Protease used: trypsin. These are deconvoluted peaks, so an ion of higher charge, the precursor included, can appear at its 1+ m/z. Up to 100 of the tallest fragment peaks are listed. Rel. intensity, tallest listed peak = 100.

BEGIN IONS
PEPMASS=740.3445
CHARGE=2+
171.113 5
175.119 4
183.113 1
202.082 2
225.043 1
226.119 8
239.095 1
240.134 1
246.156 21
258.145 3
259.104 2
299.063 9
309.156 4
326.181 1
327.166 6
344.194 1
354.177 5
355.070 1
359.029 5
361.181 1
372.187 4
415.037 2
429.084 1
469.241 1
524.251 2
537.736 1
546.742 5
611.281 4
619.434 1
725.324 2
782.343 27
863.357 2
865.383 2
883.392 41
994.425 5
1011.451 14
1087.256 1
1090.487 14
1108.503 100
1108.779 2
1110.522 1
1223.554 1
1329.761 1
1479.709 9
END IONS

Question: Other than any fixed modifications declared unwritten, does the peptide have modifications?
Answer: Modifications to report: none.

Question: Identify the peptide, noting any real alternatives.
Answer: LGSNPQTGNSYDAR (confidence 99%)

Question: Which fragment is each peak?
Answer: {"175.119": "y1", "246.156": "y2", "361.181": "y3", "524.251": "y4", "611.281": "y5", "725.324": "y6", "782.343": "y7", "883.392": "y8", "1011.451": "y9", "1108.503": "y10", "171.113": "b2", "258.145": "b3", "372.187": "b4", "469.241": "b5", "865.383": "y8-H2O", "994.425": "y9-NH3", "1090.487": "y10-H2O", "240.134": "b3-H2O", "354.177": "b4-H2O", "344.194": "a4", "202.082": "int SN", "226.119": "int PQ", "259.104": "int GSN", "309.156": "int PQT-H2O", "327.166": "int PQT"}

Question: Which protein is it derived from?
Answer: Protein MAK10 homolog (LOC113496916, A0A7E5VUU6, Trichoplusia ni), residues 182 to 195.